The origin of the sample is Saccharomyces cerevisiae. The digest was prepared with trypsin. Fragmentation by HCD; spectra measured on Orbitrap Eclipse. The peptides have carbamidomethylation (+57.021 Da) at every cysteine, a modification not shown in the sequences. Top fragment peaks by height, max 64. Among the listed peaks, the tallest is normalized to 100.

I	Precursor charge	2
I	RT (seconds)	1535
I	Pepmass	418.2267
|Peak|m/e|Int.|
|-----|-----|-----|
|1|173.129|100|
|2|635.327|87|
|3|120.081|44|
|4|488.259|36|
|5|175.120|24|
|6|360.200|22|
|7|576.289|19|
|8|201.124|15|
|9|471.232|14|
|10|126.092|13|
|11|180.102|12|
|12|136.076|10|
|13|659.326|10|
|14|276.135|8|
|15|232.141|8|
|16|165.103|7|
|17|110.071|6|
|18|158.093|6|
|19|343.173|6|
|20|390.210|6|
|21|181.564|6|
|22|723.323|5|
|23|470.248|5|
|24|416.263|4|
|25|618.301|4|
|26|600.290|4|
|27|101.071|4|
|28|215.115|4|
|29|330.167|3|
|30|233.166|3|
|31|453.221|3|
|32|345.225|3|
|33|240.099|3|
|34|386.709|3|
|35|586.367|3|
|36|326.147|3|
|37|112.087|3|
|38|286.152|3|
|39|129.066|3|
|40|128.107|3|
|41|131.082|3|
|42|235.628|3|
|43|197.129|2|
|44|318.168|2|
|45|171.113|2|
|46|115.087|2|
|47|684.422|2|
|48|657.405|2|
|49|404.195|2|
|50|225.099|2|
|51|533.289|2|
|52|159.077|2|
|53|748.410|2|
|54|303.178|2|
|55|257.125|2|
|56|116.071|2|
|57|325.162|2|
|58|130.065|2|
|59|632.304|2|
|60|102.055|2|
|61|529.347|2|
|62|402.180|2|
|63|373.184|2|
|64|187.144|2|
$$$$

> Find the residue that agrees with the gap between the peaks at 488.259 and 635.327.
Gap of 147.068 observed, consistent with residue mass 147.068 for phenylalanine (F).

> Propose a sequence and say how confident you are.
SLFQQGR
Match probability: 0.99

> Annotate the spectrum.
- immonium Q, 101.071
- immonium R-NH3, 112.087
- immonium F, 120.081
- y1-NH3, 158.093
- a2, 173.129
- y1, 175.120
- b2, 201.124
- y2-NH3, 215.115
- y2, 232.141
- internal QQ, 257.125
- internal FQ, 276.135
- y5 2+, 318.168
- y3-NH3, 343.173
- y3, 360.200
- internal FQQ, 404.195
- y4-H2O, 470.248
- y4-NH3, 471.232
- y4, 488.259
- y5-NH3, 618.301
- y5, 635.327
- y6, 748.410